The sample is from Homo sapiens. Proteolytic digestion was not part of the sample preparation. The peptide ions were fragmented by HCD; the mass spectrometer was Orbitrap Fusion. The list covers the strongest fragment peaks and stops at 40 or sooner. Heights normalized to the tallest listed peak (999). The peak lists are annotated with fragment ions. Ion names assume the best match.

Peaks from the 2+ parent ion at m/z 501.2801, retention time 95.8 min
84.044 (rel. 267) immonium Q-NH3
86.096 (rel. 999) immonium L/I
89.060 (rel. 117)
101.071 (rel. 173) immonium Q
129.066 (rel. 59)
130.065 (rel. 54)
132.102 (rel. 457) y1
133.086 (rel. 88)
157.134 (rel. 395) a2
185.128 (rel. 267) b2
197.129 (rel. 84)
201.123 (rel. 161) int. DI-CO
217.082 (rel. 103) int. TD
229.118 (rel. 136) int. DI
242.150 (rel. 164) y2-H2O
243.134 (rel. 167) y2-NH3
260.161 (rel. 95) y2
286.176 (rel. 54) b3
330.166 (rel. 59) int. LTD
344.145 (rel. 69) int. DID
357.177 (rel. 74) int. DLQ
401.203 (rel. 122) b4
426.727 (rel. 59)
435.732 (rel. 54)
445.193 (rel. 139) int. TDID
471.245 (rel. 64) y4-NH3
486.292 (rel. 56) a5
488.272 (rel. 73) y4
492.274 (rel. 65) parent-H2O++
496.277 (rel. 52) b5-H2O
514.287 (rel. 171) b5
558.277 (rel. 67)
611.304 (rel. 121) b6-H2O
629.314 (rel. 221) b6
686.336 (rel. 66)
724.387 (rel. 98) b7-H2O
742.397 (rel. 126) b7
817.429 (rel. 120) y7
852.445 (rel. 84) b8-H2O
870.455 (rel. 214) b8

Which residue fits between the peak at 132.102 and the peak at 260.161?
Gap 128.059: glutamine (Q), residue mass 128.059.

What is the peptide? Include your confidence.
ALTDIDLQL - confident

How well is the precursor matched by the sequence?
The mass error is +1.6 ppm, as the calculated m/z is 501.2793.

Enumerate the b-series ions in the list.
b2, b3, b4, b5, b6, b7 and b8.